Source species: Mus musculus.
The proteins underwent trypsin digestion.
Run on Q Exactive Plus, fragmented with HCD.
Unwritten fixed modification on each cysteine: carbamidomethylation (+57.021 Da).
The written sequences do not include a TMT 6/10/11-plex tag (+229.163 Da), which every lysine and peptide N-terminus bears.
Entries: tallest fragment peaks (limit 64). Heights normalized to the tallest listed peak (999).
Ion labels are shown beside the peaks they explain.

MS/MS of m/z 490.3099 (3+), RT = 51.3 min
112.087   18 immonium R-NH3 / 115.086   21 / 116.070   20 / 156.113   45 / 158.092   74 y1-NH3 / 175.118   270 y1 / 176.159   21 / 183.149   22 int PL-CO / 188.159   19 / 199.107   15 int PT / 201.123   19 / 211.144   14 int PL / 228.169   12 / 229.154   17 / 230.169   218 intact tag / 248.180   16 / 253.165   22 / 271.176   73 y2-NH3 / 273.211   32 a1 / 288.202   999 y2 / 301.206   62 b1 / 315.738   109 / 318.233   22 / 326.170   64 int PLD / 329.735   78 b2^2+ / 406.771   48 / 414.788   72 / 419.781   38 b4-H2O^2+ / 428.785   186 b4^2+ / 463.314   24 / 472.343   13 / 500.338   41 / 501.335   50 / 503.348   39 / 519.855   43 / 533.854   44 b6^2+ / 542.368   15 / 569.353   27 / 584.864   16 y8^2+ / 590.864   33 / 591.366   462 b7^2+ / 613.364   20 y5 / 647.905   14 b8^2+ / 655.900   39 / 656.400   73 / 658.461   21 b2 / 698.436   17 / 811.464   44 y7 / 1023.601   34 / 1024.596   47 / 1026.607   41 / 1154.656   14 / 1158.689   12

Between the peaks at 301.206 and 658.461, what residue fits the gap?
A gap of 357.255 fits lysine (K) with a TMT 6/10/11-plex tag, residue mass 357.258.

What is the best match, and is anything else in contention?
AKPTPLDLR - 0.99

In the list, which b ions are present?
b1, b2, b4, b6, b7 and b8.

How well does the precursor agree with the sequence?
From the calculated m/z, 490.3132, an error of -6.8 ppm follows.